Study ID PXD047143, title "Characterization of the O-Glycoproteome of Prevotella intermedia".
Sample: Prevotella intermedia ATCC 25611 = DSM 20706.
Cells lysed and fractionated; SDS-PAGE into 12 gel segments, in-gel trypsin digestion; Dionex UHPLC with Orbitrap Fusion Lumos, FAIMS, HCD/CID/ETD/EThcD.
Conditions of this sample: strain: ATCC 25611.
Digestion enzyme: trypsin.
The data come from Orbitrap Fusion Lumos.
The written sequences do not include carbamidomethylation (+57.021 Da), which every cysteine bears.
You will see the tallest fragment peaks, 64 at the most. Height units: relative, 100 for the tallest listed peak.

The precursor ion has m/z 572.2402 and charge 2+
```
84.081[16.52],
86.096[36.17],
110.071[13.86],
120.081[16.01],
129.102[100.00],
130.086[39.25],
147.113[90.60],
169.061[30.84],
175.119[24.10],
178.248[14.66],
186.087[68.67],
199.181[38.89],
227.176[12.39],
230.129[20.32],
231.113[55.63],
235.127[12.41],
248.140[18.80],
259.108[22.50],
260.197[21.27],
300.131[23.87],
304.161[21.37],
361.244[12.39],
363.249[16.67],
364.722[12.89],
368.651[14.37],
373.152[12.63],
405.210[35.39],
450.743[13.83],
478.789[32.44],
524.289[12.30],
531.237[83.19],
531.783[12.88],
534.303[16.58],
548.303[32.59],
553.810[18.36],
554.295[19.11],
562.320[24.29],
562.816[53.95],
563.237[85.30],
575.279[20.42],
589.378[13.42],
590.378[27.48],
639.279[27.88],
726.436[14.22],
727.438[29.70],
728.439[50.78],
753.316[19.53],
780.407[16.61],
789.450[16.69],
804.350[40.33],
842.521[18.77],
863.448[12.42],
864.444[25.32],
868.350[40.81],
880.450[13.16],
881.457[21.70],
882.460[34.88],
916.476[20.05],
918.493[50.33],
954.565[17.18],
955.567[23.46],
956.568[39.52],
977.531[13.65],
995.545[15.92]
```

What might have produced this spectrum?
1. QFDNSM(ox)TER 99%

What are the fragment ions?
120.081 imm F | 175.119 y1 | 248.140 a2 | 259.108 b2-NH3 | 304.161 y2 | 368.651 y6-NH3++ | 373.152 b3-H2O | 405.210 y3 | 563.237 parent-H2O++ | 575.279 y5-CH4SO | 639.279 y5 | 753.316 y6 | 804.350 y7-CH4SO | 868.350 y7

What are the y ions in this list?
y1, y2, y3, y5, y6 and y7.

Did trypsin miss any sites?
None were missed.